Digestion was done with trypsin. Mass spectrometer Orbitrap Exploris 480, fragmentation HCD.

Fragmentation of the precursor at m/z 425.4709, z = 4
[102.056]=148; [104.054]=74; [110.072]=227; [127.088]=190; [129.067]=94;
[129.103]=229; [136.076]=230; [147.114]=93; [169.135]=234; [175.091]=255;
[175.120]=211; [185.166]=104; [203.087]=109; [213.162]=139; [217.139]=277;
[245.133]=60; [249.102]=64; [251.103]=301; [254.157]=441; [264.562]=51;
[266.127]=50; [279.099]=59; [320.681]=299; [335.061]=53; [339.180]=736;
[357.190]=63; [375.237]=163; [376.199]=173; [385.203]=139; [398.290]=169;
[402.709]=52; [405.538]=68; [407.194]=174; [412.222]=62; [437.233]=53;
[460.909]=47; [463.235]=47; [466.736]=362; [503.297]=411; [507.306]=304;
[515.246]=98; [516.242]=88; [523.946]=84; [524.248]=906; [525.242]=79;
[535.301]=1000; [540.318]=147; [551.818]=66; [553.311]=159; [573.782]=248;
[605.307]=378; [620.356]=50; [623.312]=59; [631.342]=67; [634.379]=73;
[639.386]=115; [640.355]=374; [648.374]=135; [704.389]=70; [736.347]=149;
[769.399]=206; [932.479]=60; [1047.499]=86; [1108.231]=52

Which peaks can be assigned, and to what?
102.056 a1; 110.072 H immonium; 136.076 Y immonium; 175.120 y1; 251.103 internal DY-CO; 266.127 internal HQ; 279.099 internal DY; 320.681 y5++; 339.180 b3-H2O; 357.190 b3; 375.237 y3; 376.199 y6-H2O++; 385.203 y6++; 466.736 y7++; 503.297 y4; 515.246 y8-H2O++; 523.946 y13+++; 524.248 y8++; 535.301 b5-H2O; 553.311 b5; 573.782 y9++; 623.312 y10++; 640.355 y5; 769.399 y6; 1047.499 y8

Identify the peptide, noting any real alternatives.
EARPVVDYEHQSLR, 0.99

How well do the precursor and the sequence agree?
The m/z calculates to 425.4694, so the error is +3.5 ppm.

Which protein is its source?
Peptidase (C3Y92_13915, A0A4P6HSB9, Solidesulfovibrio carbinolicus), residues 73 to 86.

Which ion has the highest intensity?
That peak, m/z 535.301, is b5-H2O: the first 5 residues (EARPV), charge 1+ after loss of water.